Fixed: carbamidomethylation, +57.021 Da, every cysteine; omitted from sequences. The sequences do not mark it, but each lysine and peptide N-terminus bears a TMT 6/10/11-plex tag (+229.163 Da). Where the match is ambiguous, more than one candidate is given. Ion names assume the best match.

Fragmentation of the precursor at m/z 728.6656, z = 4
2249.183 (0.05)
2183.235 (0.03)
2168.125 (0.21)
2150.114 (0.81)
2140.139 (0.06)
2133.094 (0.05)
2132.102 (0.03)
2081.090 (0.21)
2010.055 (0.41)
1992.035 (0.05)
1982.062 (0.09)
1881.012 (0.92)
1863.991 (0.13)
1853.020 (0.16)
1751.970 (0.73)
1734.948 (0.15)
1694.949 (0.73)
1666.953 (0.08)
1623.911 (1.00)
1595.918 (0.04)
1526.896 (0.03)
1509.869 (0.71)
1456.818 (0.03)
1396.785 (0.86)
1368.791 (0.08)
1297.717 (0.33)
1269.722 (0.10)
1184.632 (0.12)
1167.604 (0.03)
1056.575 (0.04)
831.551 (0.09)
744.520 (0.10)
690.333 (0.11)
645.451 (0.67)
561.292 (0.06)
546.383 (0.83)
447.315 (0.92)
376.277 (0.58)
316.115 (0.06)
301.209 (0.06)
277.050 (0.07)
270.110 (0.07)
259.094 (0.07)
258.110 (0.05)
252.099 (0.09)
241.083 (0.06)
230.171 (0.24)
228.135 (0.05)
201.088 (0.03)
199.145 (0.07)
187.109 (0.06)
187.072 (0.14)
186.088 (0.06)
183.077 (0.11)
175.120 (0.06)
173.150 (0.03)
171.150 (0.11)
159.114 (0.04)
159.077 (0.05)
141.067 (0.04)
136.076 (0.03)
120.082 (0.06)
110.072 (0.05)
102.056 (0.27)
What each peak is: 102.056 immonium E, 141.067 AS-H2O internal, 159.077 AS internal, 159.114 SV-CO internal, 171.150 VV-CO internal, 183.077 EA-H2O internal, 186.088 NA internal, 187.072 GE internal, 187.109 SV internal, 199.145 VV internal, 201.088 EA internal, 228.135 LN internal, 230.171 whole tag, 241.083 EE-H2O internal, 258.110 AGE internal, 259.094 EE internal, 301.209 b1, 316.115 GEE internal, 376.277 y1, 447.315 y2, 546.383 y3, 561.292 b3, 645.451 y4, 690.333 b4, 744.520 y5, 831.551 y6, 1056.575 b7, 1167.604 b8-NH3, 1184.632 b8, 1269.722 a9, 1297.717 b9, 1368.791 a10, 1396.785 b10, 1509.869 b11, 1595.918 a12, 1623.911 b12, 1666.953 a13, 1694.949 b13, 1734.948 b14-NH3, 1751.970 b14, 1853.020 a15, 1863.991 b15-NH3, 1881.012 b15, 1982.062 a16, 1992.035 b16-H2O, 2010.055 b16, 2081.090 b17, 2140.139 a18, 2150.114 b18-H2O, 2168.125 b18, 2249.183 b19-H2O
Sequences that fit: {"AMEEPLRQIVLNAGEEASVVVAK": "very strong"}
PTMs: only the fixed ones; Formula: C122[13C]8H221N31[15N]2O39S; Theoretical neutral mass: 2910.6254 Da; Error: +2.7 ppm; Taxon: Cupriavidus necator; Neutral mass: 2910.633 Da

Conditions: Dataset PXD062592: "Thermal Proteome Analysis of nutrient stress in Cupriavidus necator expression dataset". Sample source (organism): Cupriavidus necator H16. Cells lysed in urea or heated over a 30–100 °C gradient then lysed; tryptic digestion, TMT-10plex labelling for thermal profiling; nano-LC C18, 300 min gradient; Q Exactive positive mode, top-12 DDA HCD; MaxQuant search. Sample details: strain: H16; material: cells. The proteins underwent trypsin digestion. Spectra were acquired on Q Exactive. Fragments with a clear isotope pattern were recalculated as singly charged ions.